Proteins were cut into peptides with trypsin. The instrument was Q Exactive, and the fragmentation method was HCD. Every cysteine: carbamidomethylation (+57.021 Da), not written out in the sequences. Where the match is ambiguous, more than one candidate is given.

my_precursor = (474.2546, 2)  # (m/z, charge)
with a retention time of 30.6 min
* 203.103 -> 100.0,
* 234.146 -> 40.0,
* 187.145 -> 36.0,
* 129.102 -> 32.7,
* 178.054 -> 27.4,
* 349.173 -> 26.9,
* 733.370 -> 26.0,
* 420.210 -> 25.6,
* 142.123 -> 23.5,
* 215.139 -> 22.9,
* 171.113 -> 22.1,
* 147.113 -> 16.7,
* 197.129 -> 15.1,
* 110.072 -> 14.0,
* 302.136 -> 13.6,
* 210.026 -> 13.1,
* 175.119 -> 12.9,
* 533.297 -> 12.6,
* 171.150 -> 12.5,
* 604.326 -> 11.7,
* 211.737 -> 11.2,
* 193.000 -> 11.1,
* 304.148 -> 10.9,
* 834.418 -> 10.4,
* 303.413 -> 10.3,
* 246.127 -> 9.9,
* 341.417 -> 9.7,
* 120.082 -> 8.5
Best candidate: LTEAIAN[Deamidated]SK [almost certain, 99%]
Calculated monoisotopic mass: 946.4971 Da
Bond coverage: 8 of 8
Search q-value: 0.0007
Order taken from the database: none
Matched peaks:
mz,ion
129.102,y1-H2O
147.113,y1
187.145,a2
197.129,b2-H2O
215.139,b2
234.146,y2
302.136,internal TEA
349.173,y3
420.210,y4
533.297,y5
604.326,y6
733.370,y7
834.418,y8